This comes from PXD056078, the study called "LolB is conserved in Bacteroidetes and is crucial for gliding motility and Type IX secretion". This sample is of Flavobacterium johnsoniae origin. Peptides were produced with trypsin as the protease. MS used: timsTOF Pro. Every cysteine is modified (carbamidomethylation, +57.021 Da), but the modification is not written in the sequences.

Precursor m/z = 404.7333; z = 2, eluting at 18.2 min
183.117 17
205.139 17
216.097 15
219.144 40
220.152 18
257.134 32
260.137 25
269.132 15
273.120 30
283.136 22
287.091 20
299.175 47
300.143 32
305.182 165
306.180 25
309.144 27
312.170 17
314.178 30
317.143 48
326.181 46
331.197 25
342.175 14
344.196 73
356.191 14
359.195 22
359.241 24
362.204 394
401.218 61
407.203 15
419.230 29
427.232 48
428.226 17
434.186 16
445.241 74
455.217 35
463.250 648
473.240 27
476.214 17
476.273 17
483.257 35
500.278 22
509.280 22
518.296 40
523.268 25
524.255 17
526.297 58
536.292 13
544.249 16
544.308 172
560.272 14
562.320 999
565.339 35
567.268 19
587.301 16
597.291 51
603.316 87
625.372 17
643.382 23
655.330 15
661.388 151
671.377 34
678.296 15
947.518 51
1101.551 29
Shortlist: {"FVVTGTGK": "near certain"}
Modified residues: none
Calculated monoisotopic mass: 807.4491 Da
Share of listed intensity explained: 66%
From protein: Saccharopine dehydrogenase [NAD(+), L-lysine-forming] (SAMN05444388_102345, A0A1M5J264)
Taxon: Flavobacterium johnsoniae
Observed mass: 807.452 Da
Ion assignments: y_3 at 305.182, y_4 at 362.204, y_5 at 463.250, y_6 at 562.320, y_7 at 661.388, y_7++ at 331.197, y_4-H2O at 344.196, y_5-H2O at 445.241, y_6-H2O at 544.308, y_7-H2O at 643.382, internal-GTG at 216.097, internal-TGTG at 317.143, internal-VTGT at 359.195